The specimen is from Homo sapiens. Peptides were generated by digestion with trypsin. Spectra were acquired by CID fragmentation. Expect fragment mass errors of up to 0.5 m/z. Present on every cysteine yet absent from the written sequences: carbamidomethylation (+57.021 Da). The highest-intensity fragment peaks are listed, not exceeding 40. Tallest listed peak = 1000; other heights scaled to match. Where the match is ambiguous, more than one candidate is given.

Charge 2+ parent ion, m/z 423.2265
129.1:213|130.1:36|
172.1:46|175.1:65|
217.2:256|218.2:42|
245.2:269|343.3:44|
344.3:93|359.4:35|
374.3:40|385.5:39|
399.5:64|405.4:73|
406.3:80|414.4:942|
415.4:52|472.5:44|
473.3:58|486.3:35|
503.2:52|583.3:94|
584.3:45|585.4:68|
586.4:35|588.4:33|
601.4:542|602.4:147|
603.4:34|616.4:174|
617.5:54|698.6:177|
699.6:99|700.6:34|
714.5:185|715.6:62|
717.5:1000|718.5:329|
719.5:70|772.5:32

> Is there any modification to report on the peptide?
No modifications to list.

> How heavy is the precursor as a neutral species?
Neutral mass = 2 × (m/z − 1.00728) = 844.438 Da.

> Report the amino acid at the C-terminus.
Lysine [K].

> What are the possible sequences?
1. QDVENLK: 90%
2. MLPEDIK: 5%
More than one peptide fits the precursor and some of the fragments.

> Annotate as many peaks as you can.
129.1	y1-H2O
343.3	b3
359.4	y6 2+
374.3	y3
414.4	prec-H2O 2+
486.3	y4-NH3
503.2	y4
585.4	y5-NH3
717.5	y6
718.5	y6 13C